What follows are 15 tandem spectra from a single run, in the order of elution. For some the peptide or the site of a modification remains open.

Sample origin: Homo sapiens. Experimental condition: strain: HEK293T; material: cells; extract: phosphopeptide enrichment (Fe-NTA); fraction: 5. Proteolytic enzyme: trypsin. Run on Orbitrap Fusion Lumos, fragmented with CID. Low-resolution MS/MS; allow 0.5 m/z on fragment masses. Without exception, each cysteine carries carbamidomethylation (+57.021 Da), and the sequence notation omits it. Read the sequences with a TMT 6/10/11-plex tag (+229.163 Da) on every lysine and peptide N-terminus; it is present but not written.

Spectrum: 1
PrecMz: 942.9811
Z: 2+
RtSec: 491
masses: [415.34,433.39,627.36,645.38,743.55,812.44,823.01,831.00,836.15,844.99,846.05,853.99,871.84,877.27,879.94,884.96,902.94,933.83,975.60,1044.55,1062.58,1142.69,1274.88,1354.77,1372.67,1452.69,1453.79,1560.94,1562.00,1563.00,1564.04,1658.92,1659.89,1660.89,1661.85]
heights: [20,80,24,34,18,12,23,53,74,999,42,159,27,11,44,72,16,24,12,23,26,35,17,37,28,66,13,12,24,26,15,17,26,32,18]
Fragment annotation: 415.34 = y2-18 | 433.39 = y2 | 627.36 = y4-18 | 645.38 = y4 | 743.55 = b2 | 975.60 = b4-98 | 1044.55 = y7-98 | 1142.69 = b5-98 | 1354.77 = b7-98 | 1452.69 = b7 | 1453.79 = b7 M+1
Peptide: KRS[Phospho]YS[Phospho]PDGK
Match confidence: 85%
Calculated monoisotopic mass: 1883.9516 Da
Intensity explained: 17%
Backbone bonds with an ion: 3 of 8
Observed mass: 1883.948 Da

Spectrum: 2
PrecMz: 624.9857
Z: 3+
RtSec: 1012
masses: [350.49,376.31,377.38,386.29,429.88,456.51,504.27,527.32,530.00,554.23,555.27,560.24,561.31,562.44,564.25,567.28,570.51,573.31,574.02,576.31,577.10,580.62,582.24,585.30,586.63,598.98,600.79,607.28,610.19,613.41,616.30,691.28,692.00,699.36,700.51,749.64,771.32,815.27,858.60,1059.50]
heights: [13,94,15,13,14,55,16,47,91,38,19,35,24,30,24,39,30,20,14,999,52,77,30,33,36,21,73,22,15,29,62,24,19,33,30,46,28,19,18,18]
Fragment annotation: 376.31 = y1 | 377.38 = y1 M+1 | 530.00 = b9^2 | 564.25 = b10-98^2 | 613.41 = b10^2 | 771.32 = b6
Peptide: ASIQAASAES[Phospho]SGQK
Match confidence: 55%
Next best: ASIQAASAESS[Phospho]GQK (35%)
Observed mass: 1871.935 Da

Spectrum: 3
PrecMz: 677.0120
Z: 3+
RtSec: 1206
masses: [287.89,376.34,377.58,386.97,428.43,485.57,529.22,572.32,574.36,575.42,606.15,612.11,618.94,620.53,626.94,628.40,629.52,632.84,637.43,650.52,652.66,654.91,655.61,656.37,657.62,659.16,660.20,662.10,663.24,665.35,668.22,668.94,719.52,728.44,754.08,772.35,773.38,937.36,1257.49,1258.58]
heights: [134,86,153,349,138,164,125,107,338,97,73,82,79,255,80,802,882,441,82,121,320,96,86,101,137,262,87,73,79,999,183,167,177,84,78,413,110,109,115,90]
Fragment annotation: 287.89 = y3^2 | 376.34 = y1 | 386.97 = y5^2 | 572.32 = b4-98 or y9-18^2 | 574.36 = y3 | 575.42 = y3 M+1 | 629.52 = b10^2 | 668.94 = b11-18^2 | 719.52 = b12-18^2 | 728.44 = b12^2 | 772.35 = y5 | 773.38 = y5 M+1 | 937.36 = b7-18 | 1257.49 = b10 | 1258.58 = b10 M+1
Peptide: SVSS[Phospho]PTSSNTPTPTK
Match confidence: 45%
Next best: SVS[Phospho]SPTSSNTPTPTK (20%); S[Phospho]VSSPTSSNTPTPTK (10%)
Observed mass: 2028.014 Da

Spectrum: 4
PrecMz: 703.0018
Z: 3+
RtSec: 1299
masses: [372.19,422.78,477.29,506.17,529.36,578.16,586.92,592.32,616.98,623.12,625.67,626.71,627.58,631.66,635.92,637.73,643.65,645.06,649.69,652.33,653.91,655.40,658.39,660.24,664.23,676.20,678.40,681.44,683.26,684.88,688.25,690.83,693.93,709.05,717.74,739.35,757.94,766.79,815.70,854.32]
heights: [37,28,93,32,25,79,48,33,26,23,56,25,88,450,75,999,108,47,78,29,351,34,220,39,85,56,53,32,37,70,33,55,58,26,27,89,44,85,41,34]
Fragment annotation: 422.78 = b4-98^2 | 477.29 = y2 | 592.32 = y3 | 627.58 = b7^2 | 635.92 = b8-98^2 | 684.88 = b8^2 | 739.35 = y4 | 766.79 = b10-98^2 | 854.32 = y5
Peptide: KSS[Phospho]TS[Phospho]GSDFDTK
Match confidence: 35%
Next best: KS[Phospho]STS[Phospho]GSDFDTK (30%); KSS[Phospho]TSGS[Phospho]DFDTK (10%); KS[Phospho]STSGS[Phospho]DFDTK (10%)
Observed mass: 2105.984 Da

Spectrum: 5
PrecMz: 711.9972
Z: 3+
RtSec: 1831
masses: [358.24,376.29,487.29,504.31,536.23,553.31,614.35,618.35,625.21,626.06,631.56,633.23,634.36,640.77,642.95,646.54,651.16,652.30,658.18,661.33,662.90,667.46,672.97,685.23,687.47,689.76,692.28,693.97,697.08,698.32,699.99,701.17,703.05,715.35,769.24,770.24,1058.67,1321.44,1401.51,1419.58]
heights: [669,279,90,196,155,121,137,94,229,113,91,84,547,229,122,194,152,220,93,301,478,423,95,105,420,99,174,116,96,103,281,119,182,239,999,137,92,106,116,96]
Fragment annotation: 358.24 = y1-18 or y4^2 | 376.29 = y1 | 487.29 = y2-17 | 504.31 = y2 | 618.35 = y3 | 634.36 = y11-98^2 or y10^2 | 646.54 = b11^2 | 661.33 = b12-98^2 | 698.32 = b4 or y4-17 | 715.35 = y4 | 769.24 = b5 | 770.24 = b5 M+1 | 1321.44 = b12-98 | 1401.51 = b12-18 | 1419.58 = b12
Peptide: FS[Phospho]PGAPGGS[Phospho]GSQPNQK
Match confidence: 65%
Next best: FS[Phospho]PGAPGGSGS[Phospho]QPNQK (25%)
Observed mass: 2132.970 Da

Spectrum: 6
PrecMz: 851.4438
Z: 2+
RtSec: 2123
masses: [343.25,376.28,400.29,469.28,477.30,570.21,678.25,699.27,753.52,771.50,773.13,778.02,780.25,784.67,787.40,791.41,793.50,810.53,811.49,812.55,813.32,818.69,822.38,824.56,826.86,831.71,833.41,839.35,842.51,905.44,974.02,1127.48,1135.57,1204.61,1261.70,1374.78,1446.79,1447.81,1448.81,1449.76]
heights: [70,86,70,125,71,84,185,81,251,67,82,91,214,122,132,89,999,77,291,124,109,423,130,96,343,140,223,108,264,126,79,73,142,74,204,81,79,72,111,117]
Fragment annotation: 343.25 = b1 | 376.28 = y1 | 400.29 = b2 | 469.28 = b3-98 | 477.30 = y2 | 570.21 = b4-98 | 678.25 = y4 | 699.27 = b5-98 | 791.41 = y5 | 842.51 = precursor-18^2 | 905.44 = y6 | 1127.48 = b9-98 | 1135.57 = y8 | 1204.61 = y9-98 | 1261.70 = y10-98
Peptide: IGS[Phospho]TENISNTK
Match confidence: 95%
Calculated monoisotopic mass: 1700.8752 Da
Intensity explained: 28%
Backbone bonds with an ion: 8 of 10
Observed mass: 1700.873 Da

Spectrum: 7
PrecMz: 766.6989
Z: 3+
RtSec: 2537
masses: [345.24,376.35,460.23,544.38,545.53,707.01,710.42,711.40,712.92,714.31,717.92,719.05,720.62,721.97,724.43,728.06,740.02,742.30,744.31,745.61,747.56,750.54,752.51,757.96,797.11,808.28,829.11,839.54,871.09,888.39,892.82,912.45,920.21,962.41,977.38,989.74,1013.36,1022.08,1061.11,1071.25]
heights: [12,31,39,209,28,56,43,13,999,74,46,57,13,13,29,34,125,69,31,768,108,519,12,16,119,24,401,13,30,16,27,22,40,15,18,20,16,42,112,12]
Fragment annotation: 376.35 = y1 | 460.23 = b2 | 544.38 = y3 | 545.53 = y3 M+1 | 710.42 = y5-98 | 745.61 = b11^2 | 808.28 = y5 | 829.11 = b13-98^2 | 871.09 = y14-98^2 | 920.21 = y14^2
Peptide: DDGSSM[Oxidation]SFYVRPS[Phospho]PAK
Match confidence: 90%
Calculated monoisotopic mass: 2297.0805 Da
Intensity explained: 38%
Backbone bonds with an ion: 4 of 15
Observed mass: 2297.075 Da

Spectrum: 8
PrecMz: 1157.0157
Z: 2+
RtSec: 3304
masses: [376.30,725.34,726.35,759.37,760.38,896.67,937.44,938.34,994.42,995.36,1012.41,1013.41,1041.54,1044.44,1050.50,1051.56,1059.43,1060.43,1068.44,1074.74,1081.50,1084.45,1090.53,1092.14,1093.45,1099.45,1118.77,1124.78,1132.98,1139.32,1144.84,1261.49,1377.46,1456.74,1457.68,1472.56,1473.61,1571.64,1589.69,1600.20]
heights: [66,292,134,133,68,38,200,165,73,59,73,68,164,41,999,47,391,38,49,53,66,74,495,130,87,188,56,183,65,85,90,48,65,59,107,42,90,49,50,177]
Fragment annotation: 376.30 = y1 | 725.34 = y3 or b5-18 | 759.37 = b6-98 | 760.38 = b6-98 M+1 | 937.44 = y5 or b7-17 | 1041.54 = b8 | 1261.49 = y9-98 | 1472.56 = y11-98 | 1473.61 = b12 | 1571.64 = b13-17
Peptide: ATSSS[Phospho]NPSS[Phospho]PAPDWYK
Match confidence: 25%
Next best: ATS[Phospho]SSNPSS[Phospho]PAPDWYK (25%); ATSS[Phospho]SNPSS[Phospho]PAPDWYK (25%); AT[Phospho]SSSNPSS[Phospho]PAPDWYK (10%)
Observed mass: 2312.017 Da

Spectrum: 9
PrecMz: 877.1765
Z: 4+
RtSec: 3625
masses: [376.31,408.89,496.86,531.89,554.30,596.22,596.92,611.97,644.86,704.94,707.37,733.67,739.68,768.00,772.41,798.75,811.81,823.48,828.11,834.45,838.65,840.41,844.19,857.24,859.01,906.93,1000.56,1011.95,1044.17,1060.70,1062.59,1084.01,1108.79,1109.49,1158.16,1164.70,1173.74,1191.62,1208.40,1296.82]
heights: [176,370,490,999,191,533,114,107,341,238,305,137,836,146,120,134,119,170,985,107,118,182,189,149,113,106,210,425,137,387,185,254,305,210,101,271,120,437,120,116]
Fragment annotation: 376.31 = y1 | 408.89 = b3^2 | 496.86 = y5^2 | 531.89 = b5^2 | 554.30 = y6^2 | 596.22 = b6^2 | 611.97 = y7^2 | 644.86 = b7^2 | 704.94 = y9^2 | 768.00 = y11-98^2 | 772.41 = y17^3 | 906.93 = y13-98^2 | 1000.56 = b14-98^2 | 1060.70 = y16-98^2 or y15^2 | 1062.59 = b5 | 1109.49 = y16^2 or y17-98^2 | 1158.16 = y17^2 | 1173.74 = y18-98^2 or b6-18 | 1191.62 = b6 | 1296.82 = y20-98^2
Peptide: KNDMDEPPPLDYGS[Phospho]GEDDGKSDK
Match confidence: 98%
Calculated monoisotopic mass: 3504.6779 Da
Intensity explained: 52%
Backbone bonds with an ion: 9 of 22
Observed mass: 3504.677 Da

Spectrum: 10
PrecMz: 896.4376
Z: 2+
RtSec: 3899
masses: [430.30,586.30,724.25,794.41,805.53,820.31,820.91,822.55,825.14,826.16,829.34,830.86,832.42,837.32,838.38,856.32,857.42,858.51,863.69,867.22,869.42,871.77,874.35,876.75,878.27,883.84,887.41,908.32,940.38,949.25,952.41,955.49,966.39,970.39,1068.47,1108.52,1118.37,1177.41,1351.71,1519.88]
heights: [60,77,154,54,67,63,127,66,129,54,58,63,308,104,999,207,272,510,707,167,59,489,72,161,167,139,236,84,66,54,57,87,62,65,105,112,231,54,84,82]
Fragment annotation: 430.30 = b2 | 586.30 = b4-98 | 724.25 = y6 | 820.31 = y7-17 | 837.32 = y7 | 856.32 = a6 | 857.42 = b7-98 | 887.41 = precursor-18^2 | 908.32 = y8 | 955.49 = b7 | 970.39 = b8-98 | 1068.47 = b8 | 1108.52 = y10 | 1177.41 = y11-98 | 1351.71 = y13-98
Peptide: LSSS[Phospho]TVAISYSPDR
Match confidence: 70%
Next best: LSS[Phospho]STVAISYSPDR (20%)
Observed mass: 1790.861 Da

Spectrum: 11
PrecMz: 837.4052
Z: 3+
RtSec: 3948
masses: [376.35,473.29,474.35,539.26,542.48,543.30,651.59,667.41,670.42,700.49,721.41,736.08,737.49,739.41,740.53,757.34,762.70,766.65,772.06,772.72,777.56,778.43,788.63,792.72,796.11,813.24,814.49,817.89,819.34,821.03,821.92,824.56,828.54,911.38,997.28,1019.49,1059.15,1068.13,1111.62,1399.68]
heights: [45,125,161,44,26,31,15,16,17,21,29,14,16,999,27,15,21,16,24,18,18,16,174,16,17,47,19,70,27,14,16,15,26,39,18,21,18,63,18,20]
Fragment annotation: 376.35 = y1 | 539.26 = y2 | 700.49 = b12^2 | 828.54 = b7-98 | 911.38 = y5 | 1068.13 = b18^2 | 1111.62 = y7 | 1399.68 = b12
Peptide: TGSNIS[Phospho]GASSDISLDEQYK
Match confidence: 45%
Next best: TGS[Phospho]NISGASSDISLDEQYK (30%); T[Phospho]GSNISGASSDISLDEQYK (5%)
Observed mass: 2509.194 Da

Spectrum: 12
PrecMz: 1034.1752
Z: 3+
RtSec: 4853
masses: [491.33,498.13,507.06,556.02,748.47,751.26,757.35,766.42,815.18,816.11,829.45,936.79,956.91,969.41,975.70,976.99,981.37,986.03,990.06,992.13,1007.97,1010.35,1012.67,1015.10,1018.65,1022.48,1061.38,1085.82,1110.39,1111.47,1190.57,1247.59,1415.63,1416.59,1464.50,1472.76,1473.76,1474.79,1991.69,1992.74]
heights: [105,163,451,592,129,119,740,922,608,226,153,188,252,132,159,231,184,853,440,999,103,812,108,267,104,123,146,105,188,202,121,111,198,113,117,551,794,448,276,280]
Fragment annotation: 507.06 = y9-98^2 or y8^2 | 556.02 = y9^2 | 748.47 = y21^3 | 757.35 = y14-18^2 | 766.42 = y14^2 | 815.18 = y15^2 | 956.91 = y18^2 | 1012.67 = y9-98 | 1110.39 = y9 | 1472.76 = b12
Peptide: ETIQGTGSWGPEPPGPGIPPAYSS[Phospho]PRR
Match confidence: 30%
Next best: ETIQGTGSWGPEPPGPGIPPAY[Phospho]SSPRR (15%); ETIQGTGSWGPEPPGPGIPPAYS[Phospho]SPRR (10%)
Observed mass: 3099.504 Da

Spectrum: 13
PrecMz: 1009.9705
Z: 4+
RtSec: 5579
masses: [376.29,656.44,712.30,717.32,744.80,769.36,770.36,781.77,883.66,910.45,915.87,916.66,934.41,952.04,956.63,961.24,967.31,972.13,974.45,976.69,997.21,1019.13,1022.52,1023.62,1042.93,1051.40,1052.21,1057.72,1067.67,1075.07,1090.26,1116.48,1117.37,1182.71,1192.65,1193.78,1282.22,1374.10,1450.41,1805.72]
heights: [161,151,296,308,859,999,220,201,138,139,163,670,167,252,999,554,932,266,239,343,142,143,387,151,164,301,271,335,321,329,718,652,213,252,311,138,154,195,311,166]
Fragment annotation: 376.29 = y1 | 656.44 = b4 | 712.30 = y16^3 or y17-98^3 | 717.32 = y4 | 744.80 = y17^3 | 769.36 = b5 | 770.36 = b5 M+1 | 781.77 = y18-18^3 or b13^2 | 910.45 = y22-18^3 | 916.66 = y22^3 | 952.04 = b16^2 | 972.13 = y23^3 | 1019.13 = y16-98^2 or b27-98^3 | 1022.52 = b8 | 1023.62 = b8 M+1 | 1067.67 = y17-98^2 or y16^2 | 1075.07 = b28-98^3 | 1090.26 = y27^3 | 1116.48 = y17^2 | 1192.65 = b10-98 | 1193.78 = b10-98 M+1 | 1282.22 = y20^2 | 1374.10 = y22^2 | 1805.72 = b15
Peptide: DLPTIPGVTS[Phospho]PSSDEPPMEASQSHLRNS[Phospho]PEDK
Match confidence: 40%
Next best: DLPTIPGVTS[Phospho]PSSDEPPMEAS[Phospho]QSHLRNSPEDK (25%); DLPTIPGVTS[Phospho]PSSDEPPMEASQS[Phospho]HLRNSPEDK (5%); DLPTIPGVTSPS[Phospho]SDEPPMEASQSHLRNS[Phospho]PEDK (5%)
Observed mass: 4035.853 Da

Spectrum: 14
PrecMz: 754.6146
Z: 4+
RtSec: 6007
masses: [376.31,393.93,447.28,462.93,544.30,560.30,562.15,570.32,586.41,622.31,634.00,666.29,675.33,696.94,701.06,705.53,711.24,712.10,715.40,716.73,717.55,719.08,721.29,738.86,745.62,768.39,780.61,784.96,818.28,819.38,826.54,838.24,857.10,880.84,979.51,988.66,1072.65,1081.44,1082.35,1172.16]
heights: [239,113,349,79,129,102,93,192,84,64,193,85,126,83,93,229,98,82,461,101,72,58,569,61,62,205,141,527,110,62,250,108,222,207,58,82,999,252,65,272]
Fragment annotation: 376.31 = y1 | 393.93 = y5^2 | 447.28 = y2 | 560.30 = y3 | 570.32 = b3 | 634.00 = y9^2 | 675.33 = y10-98^2 | 768.39 = b5 | 784.96 = b12^2 | 826.54 = b13-98^2 | 838.24 = y12^2 | 979.51 = b15-18^2 | 988.66 = b15^2
Peptide: LQVPTPEEMSNLT[Phospho]PESS[Phospho]PELAK
Match confidence: 60%
Next best: LQVPTPEEMSNLT[Phospho]PES[Phospho]SPELAK (10%); LQVPTPEEMS[Phospho]NLTPESS[Phospho]PELAK (10%); LQVPT[Phospho]PEEMSNLTPESS[Phospho]PELAK (5%)
Observed mass: 3014.429 Da

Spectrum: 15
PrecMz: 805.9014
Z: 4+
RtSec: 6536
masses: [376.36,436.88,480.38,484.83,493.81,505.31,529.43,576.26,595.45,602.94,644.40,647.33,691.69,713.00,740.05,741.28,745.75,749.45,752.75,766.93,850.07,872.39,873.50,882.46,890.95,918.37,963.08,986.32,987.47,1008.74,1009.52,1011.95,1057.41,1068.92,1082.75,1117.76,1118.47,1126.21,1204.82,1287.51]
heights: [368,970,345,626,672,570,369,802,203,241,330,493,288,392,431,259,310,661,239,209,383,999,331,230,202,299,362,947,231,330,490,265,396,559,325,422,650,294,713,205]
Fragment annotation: 376.36 = y1 | 436.88 = y6^2 | 493.81 = y7^2 or b8^2 | 505.31 = y2 | 576.26 = y3 | 602.94 = b10^2 | 647.33 = y4 | 749.45 = b13-98^2 or y12^2 | 872.39 = y6 | 873.50 = y6 M+1 | 890.95 = b15^2 | 918.37 = y15^2 | 963.08 = b17-98^2 | 986.32 = b8 or y7 | 1009.52 = y16^2 | 1011.95 = b17^2 | 1057.41 = b9 | 1082.75 = y17^2 | 1117.76 = b19^2 or y18^2 | 1126.21 = b20-98^2 | 1287.51 = b11-98 or b22^2
Peptide: SS[Phospho]GTASSVAFT[Phospho]PLQGLEIVNPQAAEK
Match confidence: 15%
Next best: SSGTASS[Phospho]VAFT[Phospho]PLQGLEIVNPQAAEK (15%); SSGTAS[Phospho]SVAFT[Phospho]PLQGLEIVNPQAAEK (15%); S[Phospho]SGTASSVAFT[Phospho]PLQGLEIVNPQAAEK (10%)
Observed mass: 3219.576 Da